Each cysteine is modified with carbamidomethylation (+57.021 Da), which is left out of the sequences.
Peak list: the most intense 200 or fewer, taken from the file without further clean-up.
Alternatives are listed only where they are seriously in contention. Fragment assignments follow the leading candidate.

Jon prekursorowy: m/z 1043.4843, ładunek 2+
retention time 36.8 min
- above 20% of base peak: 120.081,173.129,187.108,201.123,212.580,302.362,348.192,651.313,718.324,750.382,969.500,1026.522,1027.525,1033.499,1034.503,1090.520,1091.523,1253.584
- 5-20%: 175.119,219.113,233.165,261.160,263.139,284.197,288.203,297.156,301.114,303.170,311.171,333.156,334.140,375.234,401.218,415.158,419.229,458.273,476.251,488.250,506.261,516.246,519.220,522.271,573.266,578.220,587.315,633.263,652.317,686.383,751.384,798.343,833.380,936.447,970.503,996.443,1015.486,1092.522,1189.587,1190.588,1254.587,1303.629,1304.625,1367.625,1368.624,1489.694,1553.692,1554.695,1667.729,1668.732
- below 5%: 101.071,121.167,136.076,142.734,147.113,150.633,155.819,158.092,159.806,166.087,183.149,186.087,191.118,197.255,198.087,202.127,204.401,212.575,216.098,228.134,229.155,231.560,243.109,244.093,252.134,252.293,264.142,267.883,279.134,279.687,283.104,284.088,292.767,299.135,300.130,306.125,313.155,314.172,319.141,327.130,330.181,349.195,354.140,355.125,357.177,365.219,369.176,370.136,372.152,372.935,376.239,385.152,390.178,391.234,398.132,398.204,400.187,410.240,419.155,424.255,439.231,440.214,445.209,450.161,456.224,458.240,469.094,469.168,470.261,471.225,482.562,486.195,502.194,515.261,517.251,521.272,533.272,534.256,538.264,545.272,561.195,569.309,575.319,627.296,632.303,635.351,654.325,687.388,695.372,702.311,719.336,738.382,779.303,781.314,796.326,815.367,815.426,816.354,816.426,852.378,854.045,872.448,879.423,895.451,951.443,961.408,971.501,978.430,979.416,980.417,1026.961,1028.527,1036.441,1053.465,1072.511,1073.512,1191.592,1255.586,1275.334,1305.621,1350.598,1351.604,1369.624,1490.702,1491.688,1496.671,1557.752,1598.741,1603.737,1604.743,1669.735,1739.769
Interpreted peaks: immonium F at 120.08 | immonium Y at 136.08 | y1-NH3 at 158.09 | a2 at 173.13 | y1 at 175.12 | internal AN at 186.09 | internal FA-CO at 191.12 | b2 at 201.12 | b2 isotope at 202.13 | internal Q(deam)N-CO at 216.10 | internal FA at 219.11 | internal LF-CO at 233.17 | internal ANG at 243.11 | internal Q(deam)N at 244.09 | internal LF at 261.16 | y2 at 288.20 | internal NGQ(deam) at 301.11 | b3-H2O at 330.18 | internal FAN at 333.16 | b3 at 348.19 | b3 isotope at 349.20 | internal ANGQ(deam) at 372.15 | y3 at 375.23 | y3 isotope at 376.24 | internal FANG at 390.18 | a4 at 391.23 | b4-H2O at 401.22 | internal NGQ(deam)N at 415.16 | b4 at 419.23 | y4-CH4SO at 458.27 | b5-H2O at 515.26 | b5-NH3 at 516.25 | b5-NH3 isotope at 517.25 | y4 at 522.27 | b5 at 533.27 | b6-NH3 at 573.27 | y5-CH4SO at 587.32 | y11++ at 627.30 | y5 at 651.31 | y5 isotope at 652.32 | y6-CH4SO at 686.38 | y6-CH4SO isotope at 687.39 | b7-NH3 at 702.31 | b7 at 719.34 | y6 at 750.38 | y6 isotope at 751.38 | b8-H2O at 815.37 | y7-CH4SO at 815.43 | b8-NH3 at 816.35 | b8 at 833.38 | y8-CH4SO at 872.45 | y7 at 879.42 | y8 at 936.45 | y9-CH4SO at 969.50 | y9-CH4SO isotope at 970.50 | y9-CH4SO 2nd isotope at 971.50 | b9-H2O at 978.43 | b9-NH3 at 979.42 | b9-NH3 isotope at 980.42 | b9 at 996.44 | y9-H2O at 1015.49 | y10-CH4SO at 1026.52 | y10-CH4SO isotope at 1027.53 | y10-CH4SO 2nd isotope at 1028.53 | y9 at 1033.50 | y9 isotope at 1034.50 | b10-NH3 at 1036.44 | b10 at 1053.47 | y10-H2O at 1072.51 | y10 at 1090.52 | y10 isotope at 1091.52 | y10 2nd isotope at 1092.52 | y11-CH4SO at 1189.59 | y11-CH4SO isotope at 1190.59 | y11-CH4SO 2nd isotope at 1191.59 | y11 at 1253.58 | y11 isotope at 1254.59 | y11 2nd isotope at 1255.59 | y12-CH4SO at 1303.63 | y12-CH4SO isotope at 1304.63 | y12-CH4SO 2nd isotope at 1305.62 | y12-NH3 at 1350.60 | y12-NH3 isotope at 1351.60 | y12 at 1367.63 | y12 isotope at 1368.62 | y12 2nd isotope at 1369.62 | y14-CH4SO at 1489.69 | y14-CH4SO isotope at 1490.70 | y13 at 1496.67 | y14 at 1553.69 | y14 isotope at 1554.70 | y15-CH4SO at 1603.74 | y15-CH4SO isotope at 1604.74 | y15 at 1667.73 | y15 isotope at 1668.73 | y15 2nd isotope at 1669.74
First choice: SLFANGQ(deam)NYGPGEVEM(ox)SLR (0.95)
Modified residues: deamidation on Q7 and oxidation on M16; Calculated monoisotopic mass: 2084.9473 Da; Matched intensity: 73%; Cleavages seen: 17 of 18; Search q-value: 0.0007

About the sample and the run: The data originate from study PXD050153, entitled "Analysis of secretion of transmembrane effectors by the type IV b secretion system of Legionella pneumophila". organism=Legionella pneumophila. Proteolysis was carried out with trypsin. Fragment spectra were generated by HCD and measured on Q Exactive.